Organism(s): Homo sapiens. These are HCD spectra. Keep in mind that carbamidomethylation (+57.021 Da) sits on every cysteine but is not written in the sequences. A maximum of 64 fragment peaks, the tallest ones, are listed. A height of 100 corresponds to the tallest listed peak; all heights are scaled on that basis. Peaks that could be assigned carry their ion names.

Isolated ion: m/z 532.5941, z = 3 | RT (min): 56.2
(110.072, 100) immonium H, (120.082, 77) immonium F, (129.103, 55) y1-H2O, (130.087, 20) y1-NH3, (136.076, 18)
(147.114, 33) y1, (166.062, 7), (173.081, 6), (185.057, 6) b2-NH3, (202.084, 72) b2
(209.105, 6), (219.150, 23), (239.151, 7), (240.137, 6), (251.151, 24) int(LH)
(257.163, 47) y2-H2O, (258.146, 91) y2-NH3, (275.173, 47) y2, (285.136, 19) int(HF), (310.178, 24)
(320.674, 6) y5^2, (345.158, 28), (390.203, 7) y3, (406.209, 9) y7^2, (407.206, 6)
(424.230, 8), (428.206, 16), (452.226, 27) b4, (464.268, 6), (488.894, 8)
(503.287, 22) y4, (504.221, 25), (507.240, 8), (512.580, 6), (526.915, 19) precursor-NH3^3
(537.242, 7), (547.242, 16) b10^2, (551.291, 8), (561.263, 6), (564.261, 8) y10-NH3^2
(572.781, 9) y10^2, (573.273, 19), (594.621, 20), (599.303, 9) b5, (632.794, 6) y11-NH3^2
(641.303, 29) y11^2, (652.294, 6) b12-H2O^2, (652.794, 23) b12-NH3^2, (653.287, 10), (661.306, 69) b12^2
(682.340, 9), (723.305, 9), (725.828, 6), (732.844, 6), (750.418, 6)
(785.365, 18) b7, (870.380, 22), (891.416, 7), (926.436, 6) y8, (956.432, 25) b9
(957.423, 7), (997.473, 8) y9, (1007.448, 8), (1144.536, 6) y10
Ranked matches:
1. SNLHFADNGHLDQK (very strong, 99%)
PTMs: none; Molecular formula: C68H102N22O23; Precursor error: +7.3 ppm; Order not shown by the fragments: S1-N2, N8-G9